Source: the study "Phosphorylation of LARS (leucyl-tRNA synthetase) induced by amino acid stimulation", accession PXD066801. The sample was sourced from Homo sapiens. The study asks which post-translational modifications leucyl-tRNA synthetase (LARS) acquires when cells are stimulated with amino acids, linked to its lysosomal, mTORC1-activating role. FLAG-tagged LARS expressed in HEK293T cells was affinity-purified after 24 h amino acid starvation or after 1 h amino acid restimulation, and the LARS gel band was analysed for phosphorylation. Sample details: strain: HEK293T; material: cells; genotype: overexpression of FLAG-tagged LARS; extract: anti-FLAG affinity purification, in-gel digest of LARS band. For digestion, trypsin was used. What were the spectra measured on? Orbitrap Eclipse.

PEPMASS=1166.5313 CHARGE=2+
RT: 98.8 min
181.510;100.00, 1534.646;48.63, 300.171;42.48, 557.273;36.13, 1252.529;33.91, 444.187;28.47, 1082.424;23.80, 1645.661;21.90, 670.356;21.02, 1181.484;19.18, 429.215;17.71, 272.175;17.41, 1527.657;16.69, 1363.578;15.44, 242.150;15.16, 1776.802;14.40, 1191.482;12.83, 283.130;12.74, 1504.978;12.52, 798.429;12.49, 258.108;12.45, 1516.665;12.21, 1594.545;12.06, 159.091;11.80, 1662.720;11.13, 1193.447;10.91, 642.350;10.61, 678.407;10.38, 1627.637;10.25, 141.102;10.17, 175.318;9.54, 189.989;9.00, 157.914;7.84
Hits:
1. IWEQIQPDLHTNDEC(cam)VATY [very likely]
Formula: C102H150N26O35S; Theoretical neutral mass: 2331.0478 Da; Intensity explained: 51%; Protein: Aminoacyl tRNA synthase complex-interacting multifunctional protein 1 (AIMP1, Q12904); Residues: 270-288; Measured neutral mass: 2331.048 Da; Cleavage: one end was not made by the enzyme; Residues the ladder does not order: I1-W2, P7-A17, T18-Y19
Assigned peaks: Imm-W = 159.091; int QI = 242.150; int EQ = 258.108; a(2) = 272.175; y(2) = 283.130; b(2) = 300.171; b(3) = 429.215; int WEQ = 444.187; b(4) = 557.273; b(5) = 670.356; b(6) = 798.429; y(10)-H2O = 1191.482; y(13)-H2O = 1516.665; y(13) = 1534.646; y(14)-NH3 = 1645.661; y(14) = 1662.720